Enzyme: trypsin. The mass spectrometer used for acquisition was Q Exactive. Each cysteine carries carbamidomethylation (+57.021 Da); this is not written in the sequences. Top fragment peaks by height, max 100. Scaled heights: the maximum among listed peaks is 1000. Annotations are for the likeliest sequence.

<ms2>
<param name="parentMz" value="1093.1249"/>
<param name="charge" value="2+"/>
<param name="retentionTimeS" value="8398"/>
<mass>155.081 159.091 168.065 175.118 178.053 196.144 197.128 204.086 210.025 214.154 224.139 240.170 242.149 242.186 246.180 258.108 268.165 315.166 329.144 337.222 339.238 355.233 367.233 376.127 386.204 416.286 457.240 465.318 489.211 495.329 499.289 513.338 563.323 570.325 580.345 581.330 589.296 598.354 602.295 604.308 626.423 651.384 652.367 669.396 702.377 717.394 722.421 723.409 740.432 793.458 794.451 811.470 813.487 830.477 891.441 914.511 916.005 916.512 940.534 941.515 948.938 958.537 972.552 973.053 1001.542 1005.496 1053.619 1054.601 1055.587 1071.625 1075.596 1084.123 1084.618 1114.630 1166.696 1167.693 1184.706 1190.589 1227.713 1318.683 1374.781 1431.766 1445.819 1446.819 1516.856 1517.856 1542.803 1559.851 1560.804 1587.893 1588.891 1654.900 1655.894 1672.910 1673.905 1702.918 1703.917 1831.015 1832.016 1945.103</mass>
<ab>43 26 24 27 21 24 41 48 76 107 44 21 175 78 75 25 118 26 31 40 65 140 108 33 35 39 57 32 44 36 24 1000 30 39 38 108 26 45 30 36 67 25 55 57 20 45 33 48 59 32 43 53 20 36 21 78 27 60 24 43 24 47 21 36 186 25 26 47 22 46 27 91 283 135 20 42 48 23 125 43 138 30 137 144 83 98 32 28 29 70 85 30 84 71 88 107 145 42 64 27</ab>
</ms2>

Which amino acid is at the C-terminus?
Residue: lysine (K).

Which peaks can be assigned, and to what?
{"246.180": "y2 +VK", "416.286": "y4 +GL", "513.338": "y5 +P", "626.423": "y6 +I", "914.511": "y8 +CQ", "1001.542": "y9 +S", "1114.630": "y10 +L", "1227.713": "y11 +L", "1374.781": "y12 +F", "1445.819": "y13 +A", "723.409": "y13 2+", "1516.856": "y14 +A", "1587.893": "y15 +A", "794.451": "y15 2+", "1702.918": "y16 +D", "1831.015": "y17 +K", "916.005": "y17 2+", "972.552": "y18 2+ +L", "242.149": "b2 +QL", "355.233": "b3 +L", "598.354": "b5 +KD", "669.396": "b6 +A", "740.432": "b7 +A", "811.470": "b8 +A", "958.537": "b9 +F", "1071.625": "b10 +L", "1184.706": "b11 +L", "1431.766": "b13 +SC", "1672.910": "b15 +QI", "224.139": "b2-H2O", "337.222": "b3-H2O", "465.318": "b4-H2O", "580.345": "b5-H2O", "581.330": "b5-NH3", "651.384": "b6-H2O", "652.367": "b6-NH3", "722.421": "b7-H2O", "793.458": "b8-H2O", "940.534": "b9-H2O", "941.515": "b9-NH3", "1053.619": "b10-H2O", "1054.601": "b10-NH3", "1166.696": "b11-H2O", "1542.803": "b14-NH3", "1654.900": "b15-H2O", "1655.894": "b15-NH3", "214.154": "a2", "1084.123": "precursor-H2O 2+", "1084.618": "precursor-NH3 2+", "155.081": "int(PG)", "242.186": "int(LK)", "258.108": "int(DAA)", "268.165": "int(IPG)", "315.166": "int(KDA)", "329.144": "int(DAAA)", "367.233": "int(PGLV)", "376.127": "int(SCQ)", "386.204": "int(KDAA)", "489.211": "int(LSCQ)", "973.053": "y18 2+ isotope", "1446.819": "y13 isotope", "1517.856": "y14 isotope", "1588.891": "y15 isotope", "1673.905": "b15 isotope", "1703.917": "y16 isotope", "1832.016": "y17 isotope"}

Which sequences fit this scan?
* QLLKDAAAFLLSCQIPGLVK, almost certain

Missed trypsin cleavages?
Cleavage was missed after K4, for a total of 1.

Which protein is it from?
Clustered mitochondria protein homolog (CLUH, O75153, Homo sapiens), residues 741 to 760 (not unique: other genes encoding it, 1).

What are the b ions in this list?
b2, b3, b5, b6, b7, b8, b9, b10, b11, b13 and b15.